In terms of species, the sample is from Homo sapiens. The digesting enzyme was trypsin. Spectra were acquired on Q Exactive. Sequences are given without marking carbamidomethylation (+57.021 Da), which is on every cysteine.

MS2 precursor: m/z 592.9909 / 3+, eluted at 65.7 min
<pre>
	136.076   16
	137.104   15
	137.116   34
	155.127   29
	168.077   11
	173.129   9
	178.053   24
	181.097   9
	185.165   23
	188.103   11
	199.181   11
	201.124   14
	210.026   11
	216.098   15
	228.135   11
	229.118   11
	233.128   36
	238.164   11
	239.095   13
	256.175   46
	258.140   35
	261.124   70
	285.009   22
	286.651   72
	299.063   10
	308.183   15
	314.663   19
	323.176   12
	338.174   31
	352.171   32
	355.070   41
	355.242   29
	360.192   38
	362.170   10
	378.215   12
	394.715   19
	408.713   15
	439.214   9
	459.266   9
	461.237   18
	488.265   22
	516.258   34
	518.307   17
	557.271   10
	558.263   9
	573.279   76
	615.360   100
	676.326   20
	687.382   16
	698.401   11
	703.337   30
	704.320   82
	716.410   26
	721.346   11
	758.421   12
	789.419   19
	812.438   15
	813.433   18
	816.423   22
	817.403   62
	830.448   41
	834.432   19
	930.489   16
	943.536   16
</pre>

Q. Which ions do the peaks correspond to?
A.
ion	m/z
y1	155.127
y2	256.175
y3	355.242
y4	518.307
y5	615.360
y5^2+	308.183
y6	716.410
y7	830.448
y8	943.536
b7	721.346
b8	834.432
y1-18	137.116
y2-18	238.164
y6-18	698.401
y7-18	812.438
b2-18	168.077
b4-18	378.215
b5-17	516.258
b5-18^2+	258.140
b6-17	573.279
b6-18^2+	286.651
b7-18	703.337
b7-17	704.320
b7-18^2+	352.171
b8-18	816.423
b8-17	817.403
b8-18^2+	408.713
b9-17	930.489
internal VT-28	173.129
internal NT-28	188.103
internal VT	201.124
internal NT	216.098
internal IN	228.135
internal PY-28	233.128
internal PY	261.124
internal PYV	360.192
internal TPY	362.170
internal LHGM	439.214
internal TPYV	461.237
imm. Y	136.076

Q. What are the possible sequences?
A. {"QGPLHGMLINTPYVTK[Label:13C(6)15N(2)]": "99%"}

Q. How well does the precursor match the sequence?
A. Since the calculated m/z is 592.9901, the error works out to +1.4 ppm.